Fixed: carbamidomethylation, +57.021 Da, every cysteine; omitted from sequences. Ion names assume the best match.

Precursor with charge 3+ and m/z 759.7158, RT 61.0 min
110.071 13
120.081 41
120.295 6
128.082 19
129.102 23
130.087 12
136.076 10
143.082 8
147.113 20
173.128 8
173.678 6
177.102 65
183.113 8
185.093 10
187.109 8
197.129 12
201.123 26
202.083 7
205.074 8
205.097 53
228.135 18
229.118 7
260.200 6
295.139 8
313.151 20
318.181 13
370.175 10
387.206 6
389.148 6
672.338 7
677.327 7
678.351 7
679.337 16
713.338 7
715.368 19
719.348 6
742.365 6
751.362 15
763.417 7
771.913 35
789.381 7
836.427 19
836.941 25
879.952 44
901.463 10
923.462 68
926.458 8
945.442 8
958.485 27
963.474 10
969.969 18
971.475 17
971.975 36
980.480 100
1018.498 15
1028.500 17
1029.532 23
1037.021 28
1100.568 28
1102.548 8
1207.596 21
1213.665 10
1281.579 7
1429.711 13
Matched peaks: 120.081: imm(F), 129.102: y_1-H2O, 130.087: y_1-NH3, 143.082: int AA, 147.113: y_1, 173.128: int LS-CO, 177.102: a_2, 183.113: int LS-H2O, 201.123: int LS, 202.083: int NS, 205.097: b_2, 228.135: int LN, 260.200: y_2, 318.181: b_3, 715.368: y_14 2+, 771.913: y_15 2+, 836.427: y_16 2+, 879.952: y_17 2+, 901.463: y_8, 923.462: y_18 2+, 958.485: y_9, 971.475: y_19-H2O 2+, 971.975: y_19-NH3 2+, 980.480: y_19 2+, 1028.500: y_20-NH3 2+, 1029.532: y_10, 1037.021: y_20 2+, 1100.568: y_11, 1213.665: y_12, 1429.711: y_14
Sequences that fit:
#1 GFLNSSELSELAAGPDREGSLK (very high, 99%)
Mods: none; Formula: C97H157N27O36; Mass error: -1.3 ppm; Intensity explained: 70%; Bond coverage: 14 of 21; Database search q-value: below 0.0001; Protein: Elongation factor Ts, mitochondrial (Tsfm, Q9CZR8); Protein positions: 161-182; Organism: Mus musculus

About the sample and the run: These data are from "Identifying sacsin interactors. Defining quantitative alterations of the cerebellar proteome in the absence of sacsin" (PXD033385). Organisms in this study: Homo sapiens and Mus musculus. Experimental condition: strain: C57BL/6; material: cerebellum; genotype: wild type; extract: whole tissue lysate (8 M urea); method: Orbitrap Exploris 480. Protease for the digest: trypsin. The spectra were recorded with HCD fragmentation.